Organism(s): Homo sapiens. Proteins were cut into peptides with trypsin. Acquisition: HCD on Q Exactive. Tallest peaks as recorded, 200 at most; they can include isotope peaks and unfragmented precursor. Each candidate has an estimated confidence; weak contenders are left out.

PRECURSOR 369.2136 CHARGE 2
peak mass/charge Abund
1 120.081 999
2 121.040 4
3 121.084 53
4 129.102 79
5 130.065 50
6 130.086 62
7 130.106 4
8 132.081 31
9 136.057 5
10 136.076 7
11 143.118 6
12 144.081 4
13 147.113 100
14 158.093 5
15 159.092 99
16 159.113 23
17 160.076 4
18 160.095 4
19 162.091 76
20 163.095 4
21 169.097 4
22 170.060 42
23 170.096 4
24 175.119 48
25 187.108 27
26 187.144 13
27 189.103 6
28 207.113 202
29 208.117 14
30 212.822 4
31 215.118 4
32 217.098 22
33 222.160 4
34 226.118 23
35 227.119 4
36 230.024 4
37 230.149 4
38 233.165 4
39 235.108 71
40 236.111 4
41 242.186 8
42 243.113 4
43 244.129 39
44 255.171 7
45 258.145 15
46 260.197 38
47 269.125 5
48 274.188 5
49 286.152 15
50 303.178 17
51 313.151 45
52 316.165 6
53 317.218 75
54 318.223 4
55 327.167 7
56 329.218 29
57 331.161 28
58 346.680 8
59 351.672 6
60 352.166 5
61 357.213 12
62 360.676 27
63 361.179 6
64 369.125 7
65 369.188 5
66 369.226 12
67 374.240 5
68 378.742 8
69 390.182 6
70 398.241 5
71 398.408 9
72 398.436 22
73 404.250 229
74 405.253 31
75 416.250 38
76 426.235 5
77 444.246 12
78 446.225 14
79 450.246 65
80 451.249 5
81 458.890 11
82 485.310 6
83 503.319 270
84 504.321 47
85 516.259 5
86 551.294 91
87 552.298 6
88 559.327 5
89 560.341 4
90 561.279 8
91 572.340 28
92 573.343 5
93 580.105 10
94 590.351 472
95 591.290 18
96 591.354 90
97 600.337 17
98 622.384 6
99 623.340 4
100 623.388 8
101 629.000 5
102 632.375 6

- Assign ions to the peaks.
  120.081	imm. F
121.084	imm. F iso1
129.102	y1-H2O
130.086	y1-NH3
130.106	y1-H2O iso1
147.113	y1
159.113	int(SV-CO)
169.097	int(SV-H2O)
187.108	int(SV)
207.113	a2
208.117	a2 iso1
217.098	b2-H2O
226.118	int(VSG-H2O)
235.108	b2
236.111	b2 iso1
242.186	y2-H2O
244.129	int(VSG)
258.145	int(SGL)
260.197	y2
316.165	b3-H2O
317.218	y3
318.223	y3 iso1
331.161	int(SVSG)
357.213	int(VSGL)
404.250	y4
405.253	y4 iso1
485.310	y5-H2O
503.319	y5
504.321	y5 iso1
572.340	y6-H2O
573.343	y6-H2O iso1
590.351	y6
591.354	y6 iso1

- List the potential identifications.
  FSVSGLK
Estimated confidence: very strong

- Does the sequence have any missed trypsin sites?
  The peptide contains none.